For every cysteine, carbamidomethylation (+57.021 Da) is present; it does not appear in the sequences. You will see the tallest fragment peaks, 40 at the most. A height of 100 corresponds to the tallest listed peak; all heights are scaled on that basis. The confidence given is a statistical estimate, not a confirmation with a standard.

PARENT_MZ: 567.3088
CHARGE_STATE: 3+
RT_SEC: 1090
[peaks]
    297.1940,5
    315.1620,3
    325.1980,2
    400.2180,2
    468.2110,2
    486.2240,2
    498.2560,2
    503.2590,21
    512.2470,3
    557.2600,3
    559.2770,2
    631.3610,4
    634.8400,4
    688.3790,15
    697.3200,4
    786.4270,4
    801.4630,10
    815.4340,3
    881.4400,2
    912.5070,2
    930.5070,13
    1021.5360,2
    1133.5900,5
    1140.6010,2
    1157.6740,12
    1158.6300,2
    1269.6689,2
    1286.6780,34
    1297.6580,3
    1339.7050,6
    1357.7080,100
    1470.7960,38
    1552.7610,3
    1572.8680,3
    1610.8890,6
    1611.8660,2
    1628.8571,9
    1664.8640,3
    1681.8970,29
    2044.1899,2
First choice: AGTIAENIELGKPGSSR (prob. 99%)
Calculated mass: 1698.8901 Da
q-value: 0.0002
Measured neutral mass: 1698.905 Da
Assigned peaks: 486.2240 -> internal-ENIE, 503.2590 -> y5, 631.3610 -> y6, 634.8400 -> y12-H2O++, 688.3790 -> y7, 786.4270 -> y15++, 801.4630 -> y8, 881.4400 -> b9-H2O, 912.5070 -> y9-H2O, 930.5070 -> y9, 1140.6010 -> y11-NH3, 1286.6780 -> y12, 1339.7050 -> y13-H2O, 1357.7080 -> y13, 1470.7960 -> y14, 1628.8571 -> y16

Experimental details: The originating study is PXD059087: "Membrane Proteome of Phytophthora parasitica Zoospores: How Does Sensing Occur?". Sample species: Phytophthora nicotianae. Conditions of this sample: material: zoospore flagella membrane fraction; time: zoospore stage; medium: V8 liquid medium, then 2% water agar for 7 days, zoospores released in water; extract: membrane-enriched (Mem-PER), SDS-PAGE gel band in-gel tryptic digest. For digestion, trypsin was used. Data were collected on timsTOF Pro.